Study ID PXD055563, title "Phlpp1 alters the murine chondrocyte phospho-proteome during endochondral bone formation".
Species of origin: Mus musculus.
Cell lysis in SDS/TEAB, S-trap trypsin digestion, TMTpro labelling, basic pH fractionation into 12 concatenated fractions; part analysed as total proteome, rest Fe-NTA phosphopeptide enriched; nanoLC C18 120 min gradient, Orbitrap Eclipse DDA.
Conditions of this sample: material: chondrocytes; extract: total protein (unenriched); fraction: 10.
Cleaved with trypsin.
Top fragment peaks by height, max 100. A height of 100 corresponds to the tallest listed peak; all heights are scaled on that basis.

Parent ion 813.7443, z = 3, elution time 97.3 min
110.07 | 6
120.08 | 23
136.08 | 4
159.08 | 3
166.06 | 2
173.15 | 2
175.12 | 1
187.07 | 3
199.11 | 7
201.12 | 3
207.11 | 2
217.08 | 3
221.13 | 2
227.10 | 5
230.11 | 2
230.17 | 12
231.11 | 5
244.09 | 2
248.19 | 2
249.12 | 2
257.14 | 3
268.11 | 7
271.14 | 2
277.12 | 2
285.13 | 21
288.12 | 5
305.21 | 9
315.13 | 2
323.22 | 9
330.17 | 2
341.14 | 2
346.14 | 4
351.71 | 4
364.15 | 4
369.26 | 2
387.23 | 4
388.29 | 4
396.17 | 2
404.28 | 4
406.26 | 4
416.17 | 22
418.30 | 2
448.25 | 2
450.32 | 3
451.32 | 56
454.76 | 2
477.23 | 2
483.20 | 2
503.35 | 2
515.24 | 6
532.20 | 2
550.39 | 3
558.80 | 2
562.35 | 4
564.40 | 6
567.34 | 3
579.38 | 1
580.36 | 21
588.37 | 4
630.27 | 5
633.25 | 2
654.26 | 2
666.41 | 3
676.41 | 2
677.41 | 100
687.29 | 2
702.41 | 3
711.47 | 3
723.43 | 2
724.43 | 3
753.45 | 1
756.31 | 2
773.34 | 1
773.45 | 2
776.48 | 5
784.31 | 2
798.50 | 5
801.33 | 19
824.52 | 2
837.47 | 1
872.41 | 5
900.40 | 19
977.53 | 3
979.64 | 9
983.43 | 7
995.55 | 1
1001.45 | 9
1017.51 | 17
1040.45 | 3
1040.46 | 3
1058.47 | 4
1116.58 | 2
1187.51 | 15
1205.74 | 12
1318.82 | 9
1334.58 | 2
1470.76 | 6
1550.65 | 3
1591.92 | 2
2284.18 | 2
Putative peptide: FHMVDGNVTGEFTDLVPEK[+304.2071], high
Modifications: a TMTpro tag on K19
Precursor error: -0.1 ppm
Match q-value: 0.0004
Neutral mass: 2438.211 Da
Residues the ladder does not order: F1-H2, T13-D14
Marked peaks: 110.07: imm. H | 120.08: imm. F | 159.08: TG internal | 187.07: GE internal | 199.11: PE-CO internal | 201.12: VT internal | 217.08: TD internal | 227.10: PE internal | 249.12: b4-H2O++ | 257.14: a2 | 277.12: EF internal | 285.13: b2 | 288.12: TGE internal | 305.21: whole tag | 330.17: TDL internal | 346.14: MVD internal | 364.15: FTD internal | 416.17: b3 | 451.32: y1 | 477.23: FTDL internal | 483.20: HMVD internal | 515.24: b4 | 562.35: y2-H2O | 580.36: y2 | 630.27: b5 | 677.41: y3 | 687.29: b6 | 773.34: a7 | 776.48: y4 | 784.31: b7-NH3 | 801.33: b7 | 872.41: a8 | 900.40: b8 | 983.43: b9-H2O | 1001.45: b9 | 1040.46: b10-H2O | 1058.47: b10 | 1187.51: b11 | 1334.58: b12 | 1550.65: b14